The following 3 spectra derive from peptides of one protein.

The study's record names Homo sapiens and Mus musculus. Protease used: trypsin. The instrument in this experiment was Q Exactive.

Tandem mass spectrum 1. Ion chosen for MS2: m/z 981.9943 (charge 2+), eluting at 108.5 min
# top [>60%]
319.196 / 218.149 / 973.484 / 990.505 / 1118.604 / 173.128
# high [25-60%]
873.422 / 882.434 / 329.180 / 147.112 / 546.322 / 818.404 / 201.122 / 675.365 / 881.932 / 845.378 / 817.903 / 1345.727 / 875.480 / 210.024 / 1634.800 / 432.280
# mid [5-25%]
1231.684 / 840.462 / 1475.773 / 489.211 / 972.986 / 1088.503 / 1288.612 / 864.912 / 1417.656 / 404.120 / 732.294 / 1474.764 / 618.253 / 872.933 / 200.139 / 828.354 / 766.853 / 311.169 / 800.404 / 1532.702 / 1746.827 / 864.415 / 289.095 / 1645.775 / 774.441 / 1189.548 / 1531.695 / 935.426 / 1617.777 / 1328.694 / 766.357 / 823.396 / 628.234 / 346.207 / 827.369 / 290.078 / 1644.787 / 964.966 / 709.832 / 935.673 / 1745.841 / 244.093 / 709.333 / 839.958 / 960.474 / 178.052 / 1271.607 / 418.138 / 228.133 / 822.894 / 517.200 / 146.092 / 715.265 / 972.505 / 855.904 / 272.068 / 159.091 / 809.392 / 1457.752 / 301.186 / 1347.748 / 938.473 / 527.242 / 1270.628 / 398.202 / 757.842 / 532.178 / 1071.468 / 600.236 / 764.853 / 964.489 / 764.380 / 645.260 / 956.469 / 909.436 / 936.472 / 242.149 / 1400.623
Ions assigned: 147.112 is y1; 218.149 is y2; 319.196 is y3; 432.280 is y4; 546.322 is y5; 675.365 is y6; 875.480 is y8; 990.505 is y9; 1118.604 is y10; 1231.684 is y11; 1345.727 is y12; 1474.764 is y13; 1634.800 is y14; 817.903 is y14^2+; 881.932 is y15^2+; 938.473 is y16^2+; 201.122 is b2; 329.180 is b3; 489.211 is b4; 618.253 is b5; 732.294 is b6; 845.378 is b7; 1088.503 is b9; 1189.548 is b10; 1288.612 is b11; 1417.656 is b12; 709.333 is b12^2+; 1531.695 is b13; 766.357 is b13^2+; 1644.787 is b14; 822.894 is b14^2+; 1745.841 is b15; 873.422 is b15^2+; 200.139 is y2-18; 972.505 is y9-18; 1328.694 is y12-17; 1457.752 is y13-17; 1617.777 is y14-17; 809.392 is y14-17^2+; 872.933 is y15-18^2+; 311.169 is b3-18; 715.265 is b6-17; 827.369 is b7-18; 828.354 is b7-17; 1071.468 is b9-17; 1400.623 is b12-17; 757.842 is b13-17^2+; 864.415 is b15-18^2+; 864.912 is b15-17^2+; 173.128 is a2; 301.186 is a3; 972.986 is p-18^2+; 228.133 is int. NL; 242.149 is int. LQ; 244.093 is int. EN; 272.068 is int. C(cam)E-18; 289.095 is int. QC(cam); 290.078 is int. C(cam)E; 404.120 is int. C(cam)EN; 418.138 is int. QC(cam)E; 532.178 is int. QC(cam)EN; 709.832 is b12^2+ isotope; 766.853 is b13^2+ isotope; 818.404 is y14^2+ isotope; 823.396 is b14^2+ isotope; 882.434 is y15^2+ isotope; 1475.773 is y13 isotope; 1532.702 is b13 isotope
Match: SLQC(cam)ENLKDTVENLTAK
Confidence: 99%

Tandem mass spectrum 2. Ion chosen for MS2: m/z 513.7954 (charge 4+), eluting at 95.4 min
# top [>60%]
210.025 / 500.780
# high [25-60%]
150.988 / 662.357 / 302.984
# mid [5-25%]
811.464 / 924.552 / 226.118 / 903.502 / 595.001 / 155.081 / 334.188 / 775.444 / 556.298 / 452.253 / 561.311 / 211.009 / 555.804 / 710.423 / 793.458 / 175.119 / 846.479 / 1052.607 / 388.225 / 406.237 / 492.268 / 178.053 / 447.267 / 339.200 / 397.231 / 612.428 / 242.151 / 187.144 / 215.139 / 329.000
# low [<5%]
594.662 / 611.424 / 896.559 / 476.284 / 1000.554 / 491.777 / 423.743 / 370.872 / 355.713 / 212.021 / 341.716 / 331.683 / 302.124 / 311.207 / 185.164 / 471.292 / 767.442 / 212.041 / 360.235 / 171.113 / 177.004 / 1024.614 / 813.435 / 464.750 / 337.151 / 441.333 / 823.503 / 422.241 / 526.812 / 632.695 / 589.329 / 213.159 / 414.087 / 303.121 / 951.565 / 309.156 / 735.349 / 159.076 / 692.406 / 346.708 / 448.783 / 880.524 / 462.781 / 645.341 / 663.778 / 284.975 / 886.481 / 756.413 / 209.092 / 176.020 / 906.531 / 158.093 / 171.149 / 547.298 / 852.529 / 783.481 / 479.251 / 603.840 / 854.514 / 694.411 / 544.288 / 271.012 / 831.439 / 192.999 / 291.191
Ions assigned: 175.119 is y1; 360.235 is y3; 447.267 is y4; 561.311 is y5; 662.357 is y6; 331.683 is y6^2+; 775.444 is y7; 388.225 is y7^2+; 846.479 is y8; 423.743 is y8^2+; 903.502 is y9; 452.253 is y9^2+; 1000.554 is y10; 500.780 is y10^2+; 334.188 is y10^3+; 710.423 is b6; 355.713 is b6^2+; 811.464 is b7; 406.237 is b7^2+; 924.552 is b8; 462.781 is b8^2+; 1052.607 is b9; 526.812 is b9^2+; 603.840 is b11^2+; 158.093 is y1-17; 544.288 is y5-17; 886.481 is y9-17; 491.777 is y10-18^2+; 492.268 is y10-17^2+; 555.804 is y11-18^2+; 556.298 is y11-17^2+; 692.406 is b6-18; 346.708 is b6-18^2+; 793.458 is b7-18; 397.231 is b7-18^2+; 171.113 is a2; 896.559 is a8; 1024.614 is a9; 155.081 is int. PG; 187.144 is int. LT-28; 215.139 is int. LT; 226.118 is int. QP; 242.151 is int. LQ; 339.200 is int. LQP
Match: TPLRELTLQPGALTNSGKR
Confidence: 99%

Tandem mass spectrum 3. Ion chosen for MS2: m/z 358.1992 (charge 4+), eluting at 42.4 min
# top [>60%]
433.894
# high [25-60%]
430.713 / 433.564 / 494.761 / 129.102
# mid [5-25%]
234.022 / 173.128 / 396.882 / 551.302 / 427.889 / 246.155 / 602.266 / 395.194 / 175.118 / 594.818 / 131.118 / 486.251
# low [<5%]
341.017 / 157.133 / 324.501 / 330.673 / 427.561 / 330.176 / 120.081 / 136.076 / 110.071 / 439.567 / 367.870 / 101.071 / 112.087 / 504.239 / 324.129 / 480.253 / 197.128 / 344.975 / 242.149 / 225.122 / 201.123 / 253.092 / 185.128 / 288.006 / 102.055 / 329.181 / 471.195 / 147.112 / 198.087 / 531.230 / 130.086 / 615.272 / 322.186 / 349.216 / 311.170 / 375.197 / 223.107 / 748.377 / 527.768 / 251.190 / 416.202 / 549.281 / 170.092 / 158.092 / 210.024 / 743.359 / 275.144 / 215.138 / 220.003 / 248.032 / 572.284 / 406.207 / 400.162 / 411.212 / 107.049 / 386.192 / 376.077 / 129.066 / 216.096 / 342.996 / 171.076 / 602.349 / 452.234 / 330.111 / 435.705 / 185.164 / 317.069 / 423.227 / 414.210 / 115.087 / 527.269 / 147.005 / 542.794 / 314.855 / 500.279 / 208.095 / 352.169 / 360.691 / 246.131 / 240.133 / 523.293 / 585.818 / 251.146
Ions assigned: 175.118 is y1; 246.155 is y2; 375.197 is y3; 504.239 is y4; 330.673 is y5^2+; 395.194 is y6^2+; 430.713 is y7^2+; 494.761 is y8^2+; 330.176 is y8^3+; 551.302 is y9^2+; 367.870 is y9^3+; 594.818 is y10^2+; 396.882 is y10^3+; 439.567 is y11^3+; 242.149 is b2; 329.181 is b3; 158.092 is y1-17; 386.192 is y6-18^2+; 486.251 is y8-17^2+; 542.794 is y9-17^2+; 585.818 is y10-18^2+; 225.122 is b2-17; 311.170 is b3-18; 101.071 is Imm-Q; 102.055 is Imm-E; 112.087 is Imm-R-17
Match: LQSLKAEREEAR
Confidence: 99%

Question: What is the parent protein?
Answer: Sperm-associated antigen 5 (SPAG5, Q96R06, Homo sapiens).

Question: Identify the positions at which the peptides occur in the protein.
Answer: TPLRELTLQPGALTNSGKR (24-42), LQSLKAEREEAR (557-568), SLQCENLKDTVENLTAK (835-851).

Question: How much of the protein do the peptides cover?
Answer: 48 of 1193 residues; coverage 4%.